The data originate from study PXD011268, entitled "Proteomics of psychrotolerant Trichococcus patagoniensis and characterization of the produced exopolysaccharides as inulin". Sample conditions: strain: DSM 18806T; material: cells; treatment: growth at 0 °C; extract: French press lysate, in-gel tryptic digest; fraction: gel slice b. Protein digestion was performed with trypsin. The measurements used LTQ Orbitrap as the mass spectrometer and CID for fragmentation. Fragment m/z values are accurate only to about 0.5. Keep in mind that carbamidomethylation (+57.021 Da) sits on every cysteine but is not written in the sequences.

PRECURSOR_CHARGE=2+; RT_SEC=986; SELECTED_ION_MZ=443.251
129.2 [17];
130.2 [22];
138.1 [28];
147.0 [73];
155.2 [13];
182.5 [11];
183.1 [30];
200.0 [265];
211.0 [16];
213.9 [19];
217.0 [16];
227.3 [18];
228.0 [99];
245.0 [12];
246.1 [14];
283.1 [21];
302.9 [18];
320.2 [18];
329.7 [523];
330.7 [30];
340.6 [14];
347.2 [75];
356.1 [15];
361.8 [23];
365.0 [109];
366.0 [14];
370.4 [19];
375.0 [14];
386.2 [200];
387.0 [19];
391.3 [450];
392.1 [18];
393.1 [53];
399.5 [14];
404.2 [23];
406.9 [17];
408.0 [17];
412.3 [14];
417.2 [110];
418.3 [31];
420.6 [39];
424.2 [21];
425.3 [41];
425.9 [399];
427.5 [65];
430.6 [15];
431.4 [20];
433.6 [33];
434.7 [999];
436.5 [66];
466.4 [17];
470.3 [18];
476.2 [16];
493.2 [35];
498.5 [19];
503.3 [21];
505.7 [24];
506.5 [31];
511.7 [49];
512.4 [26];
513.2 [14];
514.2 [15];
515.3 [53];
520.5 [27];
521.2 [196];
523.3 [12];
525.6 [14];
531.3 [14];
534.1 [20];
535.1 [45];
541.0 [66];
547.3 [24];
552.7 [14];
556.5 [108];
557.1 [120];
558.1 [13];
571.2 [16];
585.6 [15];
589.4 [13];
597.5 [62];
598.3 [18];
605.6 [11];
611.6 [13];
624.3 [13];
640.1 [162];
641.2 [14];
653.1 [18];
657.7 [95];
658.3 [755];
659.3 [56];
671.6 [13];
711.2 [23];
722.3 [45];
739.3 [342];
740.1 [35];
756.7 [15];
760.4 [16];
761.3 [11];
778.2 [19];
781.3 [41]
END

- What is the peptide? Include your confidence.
  1. NLHQFVK (prob. 0.99)

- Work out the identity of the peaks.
  m/z 658.3: y5
m/z 329.7: y5^2+
m/z 739.3: b6
m/z 200.0: a2
m/z 386.2: y6^2+
m/z 521.2: y4
m/z 640.1: b5
m/z 365.0: b3
m/z 228.0: b2
m/z 347.2: b3-H2O
m/z 147.0: y1
m/z 659.3: y5 isotope
m/z 393.1: y3
m/z 722.3: b6-NH3
m/z 493.2: b4
m/z 740.1: b6 isotope
m/z 711.2: a6
m/z 366.0: b3 isotope

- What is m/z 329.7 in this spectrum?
  m/z 329.7 is due to y5^2+, that is, the last 5 residues (HQFVK), charge 2+.